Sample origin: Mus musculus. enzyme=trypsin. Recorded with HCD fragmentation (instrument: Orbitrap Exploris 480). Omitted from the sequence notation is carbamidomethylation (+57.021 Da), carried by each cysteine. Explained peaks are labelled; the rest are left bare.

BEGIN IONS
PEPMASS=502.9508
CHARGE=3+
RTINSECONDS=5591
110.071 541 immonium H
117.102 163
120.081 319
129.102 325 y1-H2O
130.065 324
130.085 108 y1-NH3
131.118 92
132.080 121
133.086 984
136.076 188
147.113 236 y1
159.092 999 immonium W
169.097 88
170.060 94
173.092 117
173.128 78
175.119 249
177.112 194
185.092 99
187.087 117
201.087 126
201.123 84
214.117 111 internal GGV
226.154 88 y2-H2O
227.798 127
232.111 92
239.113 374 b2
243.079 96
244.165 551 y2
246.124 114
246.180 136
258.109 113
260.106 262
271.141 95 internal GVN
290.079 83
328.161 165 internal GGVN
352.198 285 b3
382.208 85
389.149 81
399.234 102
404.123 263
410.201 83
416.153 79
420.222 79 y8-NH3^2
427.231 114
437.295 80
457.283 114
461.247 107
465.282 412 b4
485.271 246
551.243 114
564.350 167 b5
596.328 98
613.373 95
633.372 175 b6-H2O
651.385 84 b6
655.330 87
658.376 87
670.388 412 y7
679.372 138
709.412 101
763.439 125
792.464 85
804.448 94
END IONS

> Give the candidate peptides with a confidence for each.
HTIIVSWGGVNVPK
Reliability: high, 99%